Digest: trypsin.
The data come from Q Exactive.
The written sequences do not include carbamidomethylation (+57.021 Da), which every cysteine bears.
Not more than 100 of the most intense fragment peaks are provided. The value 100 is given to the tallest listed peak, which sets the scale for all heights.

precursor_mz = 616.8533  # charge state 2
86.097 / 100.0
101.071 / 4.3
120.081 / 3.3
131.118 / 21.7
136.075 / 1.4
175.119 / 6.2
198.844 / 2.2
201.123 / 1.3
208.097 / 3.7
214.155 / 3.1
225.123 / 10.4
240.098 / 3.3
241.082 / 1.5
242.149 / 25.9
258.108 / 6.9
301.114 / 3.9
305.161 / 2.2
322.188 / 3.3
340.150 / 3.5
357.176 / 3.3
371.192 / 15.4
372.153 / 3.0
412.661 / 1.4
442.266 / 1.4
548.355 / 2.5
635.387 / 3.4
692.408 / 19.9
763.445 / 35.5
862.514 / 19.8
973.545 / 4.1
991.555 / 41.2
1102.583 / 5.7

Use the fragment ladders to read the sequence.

Precursor at m/z 616.8533 and 2+, hence neutral mass 1231.692 Da.

Here is the y series, read from the C-terminus and starting from water plus a proton (19.018):
y1 175.119: +156.101 = R
y2 322.188: +147.069 = F
y4 548.355: +226.167 = tentatively L/I + L/I
y5 635.387: +87.032 = S
y6 692.408: +57.021 = G
y7 763.445: +71.037 = A
y8 862.514: +99.069 = V
y9 991.555: +129.041 = E
The last y ion falls 241.14 short of MH+, which corresponds to a gap (could be L/I + Q, in either order)

b ions read from the N-terminal end; the starting point is a proton (1.007):
b2 242.149: +241.142 = a gap (could be L/I + Q, in either order)
b3 371.192: +129.043 = E

So far the sequence reads [241.142 Da]EVAGS[226.167 Da]FR, with masses in place of the unread parts.

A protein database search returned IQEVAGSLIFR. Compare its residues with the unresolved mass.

241.142 = IQ (calculated 241.143)
226.167 = LI (calculated 226.168)
The whole peptide comes to 1231.692 Da, against 1231.692 measured.

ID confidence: almost certain, 99%
Explained peaks: 175.119 = y1, 322.188 = y2, 548.355 = y4, 635.387 = y5, 692.408 = y6, 763.445 = y7, 862.514 = y8, 991.555 = y9, 242.149 = b2, 371.192 = b3, 305.161 = y2-NH3, 973.545 = y9-H2O, 1102.583 = y10-NH3, 225.123 = b2-NH3, 214.155 = a2, 201.123 = SL internal, 240.098 = QE-H2O internal, 258.108 = QE internal, 357.176 = QEV internal, 86.097 = imm. L/I, 101.071 = imm. Q, 120.081 = imm. F